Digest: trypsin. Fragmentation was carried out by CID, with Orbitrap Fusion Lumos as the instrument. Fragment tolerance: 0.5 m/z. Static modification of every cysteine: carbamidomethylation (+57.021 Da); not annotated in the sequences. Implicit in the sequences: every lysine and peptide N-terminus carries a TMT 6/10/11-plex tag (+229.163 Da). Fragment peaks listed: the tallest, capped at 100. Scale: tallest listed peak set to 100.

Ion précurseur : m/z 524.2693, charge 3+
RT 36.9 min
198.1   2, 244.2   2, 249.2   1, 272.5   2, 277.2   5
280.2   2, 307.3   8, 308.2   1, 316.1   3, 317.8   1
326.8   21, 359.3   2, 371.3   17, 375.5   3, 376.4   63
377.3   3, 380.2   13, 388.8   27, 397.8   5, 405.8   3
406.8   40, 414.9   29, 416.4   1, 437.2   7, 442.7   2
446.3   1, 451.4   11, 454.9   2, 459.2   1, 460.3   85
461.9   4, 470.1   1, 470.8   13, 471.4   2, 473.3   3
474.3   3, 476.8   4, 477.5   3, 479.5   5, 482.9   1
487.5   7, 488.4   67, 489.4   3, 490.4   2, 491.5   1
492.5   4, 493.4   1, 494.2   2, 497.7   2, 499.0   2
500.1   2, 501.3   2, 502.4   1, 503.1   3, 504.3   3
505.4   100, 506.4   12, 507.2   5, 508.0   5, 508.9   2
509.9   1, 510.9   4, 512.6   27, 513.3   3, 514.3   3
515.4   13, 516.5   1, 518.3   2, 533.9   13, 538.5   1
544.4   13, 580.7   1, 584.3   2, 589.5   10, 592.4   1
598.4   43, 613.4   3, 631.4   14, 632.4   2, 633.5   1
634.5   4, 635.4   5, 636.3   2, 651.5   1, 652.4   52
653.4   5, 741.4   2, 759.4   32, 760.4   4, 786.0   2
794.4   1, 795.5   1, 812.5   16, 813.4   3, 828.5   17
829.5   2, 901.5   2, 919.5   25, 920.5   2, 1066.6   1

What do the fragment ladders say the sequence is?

From precursor m/z 524.2693 and charge 3+, the neutral mass comes to 1569.786 Da.

y ions, from the C-terminus, starting at water plus a proton (19.018):
y1 376.4: +357.4 = K(+229.16)
y2 505.4: +129.0 = E
y3 652.4: +147.0 = F
y4 812.5: +160.1 = C(+57.02)
MH+ - last y ion: 758.3 = a gap (residues unknown)

Starting from a proton (1.007), the b series reads from the N-terminus:
b2 473.3: +472.3 = a gap that could be D + Q, or E + N, or G + W, or R + S, after taking off the terminal +229.16
b3 544.4: +71.1 = A
b4 631.4: +87.0 = S
b5 759.4: +128.0 = Q
b6 919.5: +160.1 = C(+57.02)
Delta mass, final b ion to full peptide (MH+ minus water): 633.3 = a gap (residues unknown)

Sequence with mass gaps: {472.3}ASQCFEK.

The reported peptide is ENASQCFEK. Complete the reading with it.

472.3: [+229.1629]-EN, 472.248 by calculation
Its calculated mass is 1569.786 Da, and the precursor gives 1569.786.

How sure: 99%
Interpreted peaks:
ion	m/z
b4-H2O++	307.3
y3++	326.8
b5-H2O++	371.3
y1	376.4
y1 iso1	377.3
b5++	380.2
y4++	406.8
b6-H2O++	451.4
b6++	460.3
y5++	470.8
b2	473.3
y2-NH3	488.4
y2-NH3 iso1	489.4
y2	505.4
y2 iso1	506.4
y6++	514.3
b7++	533.9
b3	544.4
b8-H2O++	589.5
b8++	598.4
b4-H2O	613.4
b4	631.4
b4 iso1	632.4
y3-H2O	634.5
y3-NH3	635.4
y3-NH3 iso1	636.3
y3	652.4
y3 iso1	653.4
b5	759.4
b5 iso1	760.4
y4	812.5
y4 iso1	813.4
b6	919.5
b6 iso1	920.5